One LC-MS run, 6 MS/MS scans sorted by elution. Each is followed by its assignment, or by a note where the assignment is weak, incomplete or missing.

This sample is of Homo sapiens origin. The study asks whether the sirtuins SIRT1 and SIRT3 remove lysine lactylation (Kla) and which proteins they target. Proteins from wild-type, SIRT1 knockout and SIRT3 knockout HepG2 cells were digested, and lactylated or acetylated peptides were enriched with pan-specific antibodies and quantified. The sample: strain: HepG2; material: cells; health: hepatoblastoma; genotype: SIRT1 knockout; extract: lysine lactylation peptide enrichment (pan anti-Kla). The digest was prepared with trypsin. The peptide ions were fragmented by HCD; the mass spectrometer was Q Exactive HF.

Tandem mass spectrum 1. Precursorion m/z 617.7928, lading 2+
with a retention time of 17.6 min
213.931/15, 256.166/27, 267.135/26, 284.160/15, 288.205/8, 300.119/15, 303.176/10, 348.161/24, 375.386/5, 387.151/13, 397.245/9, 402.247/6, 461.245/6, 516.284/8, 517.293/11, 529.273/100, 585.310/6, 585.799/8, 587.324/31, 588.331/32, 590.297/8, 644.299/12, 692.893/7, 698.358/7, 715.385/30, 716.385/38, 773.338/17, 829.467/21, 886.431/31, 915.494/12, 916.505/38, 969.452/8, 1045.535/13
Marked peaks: y4 = 529.273, y5 +D = 644.299, y6 +E = 773.338, y7 +L = 886.431, b2 +K[+72.0211]M[+15.9949] = 348.161, b3 +L = 461.245, b2-CH4SO = 284.160, b3-CH4SO = 397.245
Peptide: K[+72.0211]M[+15.9949]LEDPQER at M+1
Conf.: high

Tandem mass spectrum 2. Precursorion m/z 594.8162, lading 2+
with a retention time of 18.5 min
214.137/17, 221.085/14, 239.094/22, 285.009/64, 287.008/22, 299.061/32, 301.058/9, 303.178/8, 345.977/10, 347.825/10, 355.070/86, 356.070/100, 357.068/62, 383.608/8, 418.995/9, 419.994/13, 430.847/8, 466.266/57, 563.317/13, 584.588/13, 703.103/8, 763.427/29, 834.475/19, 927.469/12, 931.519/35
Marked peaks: y5 = 563.317, y6 +K[+72.0211] = 763.427, y7 +A = 834.475, y8 +P = 931.519, y8 2+ = 466.266
Peptide: GEAPAK[+72.0211]SSTLR
Conf.: low

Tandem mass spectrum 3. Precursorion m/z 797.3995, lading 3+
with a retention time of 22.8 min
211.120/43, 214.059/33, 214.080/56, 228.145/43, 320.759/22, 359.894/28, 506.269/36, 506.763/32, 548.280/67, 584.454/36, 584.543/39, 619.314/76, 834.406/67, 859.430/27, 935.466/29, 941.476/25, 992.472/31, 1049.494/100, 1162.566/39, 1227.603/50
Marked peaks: y5 = 548.280, y6 +A = 619.314, y8 +SQ = 834.406, y9 +T = 935.466, y10 +G = 992.472, y11 +G = 1049.494, y12 +L = 1162.566, b2 +AR = 228.145, b10 2+ = 506.269, b12 +TD = 1227.603, b2-NH3 = 211.120
Peptide: ARPPSGSSK[+72.0211]ATDLGGTSQAGTSQR at M+1
Conf.: low

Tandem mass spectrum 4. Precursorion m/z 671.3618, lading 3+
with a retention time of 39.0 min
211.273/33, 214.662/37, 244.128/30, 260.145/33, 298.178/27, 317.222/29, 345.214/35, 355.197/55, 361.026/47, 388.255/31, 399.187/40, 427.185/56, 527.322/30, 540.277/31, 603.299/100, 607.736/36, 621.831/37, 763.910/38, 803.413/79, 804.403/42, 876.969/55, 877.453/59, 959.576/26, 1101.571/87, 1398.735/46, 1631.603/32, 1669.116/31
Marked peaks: y3 +GIK = 317.222, y4 +A = 388.255, y8 = 804.403, y10 +PK[+72.0211] = 1101.571, y13 +PSL = 1398.735, y16 2+ +PEK = 876.969, b2 +MK = 260.145, internal-PSL = 298.178, internal-KPE = 355.197
Peptide: MKPEKPSLPK[+72.0211]C[+57.0215]GAQAGIK
Conf.: very low

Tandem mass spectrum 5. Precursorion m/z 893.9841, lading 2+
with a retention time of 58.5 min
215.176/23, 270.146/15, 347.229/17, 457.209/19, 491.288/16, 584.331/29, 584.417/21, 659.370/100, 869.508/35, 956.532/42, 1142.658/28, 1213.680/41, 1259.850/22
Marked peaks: y2 +K[+72.0211]K = 347.229, y4 +GS = 491.288, y6 +PA = 659.370, y8 +PI = 869.508, y9 +S = 956.532, y11 +SV = 1142.658, y12 +A = 1213.680, b5-H2O = 457.209
Peptide: SVSSNVASVSPIPAGSK[+72.0211]K
Conf.: very low

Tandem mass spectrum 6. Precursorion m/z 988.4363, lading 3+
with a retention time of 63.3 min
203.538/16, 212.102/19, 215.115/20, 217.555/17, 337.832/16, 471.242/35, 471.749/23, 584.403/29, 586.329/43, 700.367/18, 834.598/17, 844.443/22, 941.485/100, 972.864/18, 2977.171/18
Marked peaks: y4 = 586.329, y5 +N = 700.367, y7 +GS = 844.443, y8 +P = 941.485, y8 2+ = 471.242, internal-NP = 212.102
Peptide: NDQDTWDYTNPNLSGQGDPGSNPNK[+72.0211]R at M+1
Conf.: low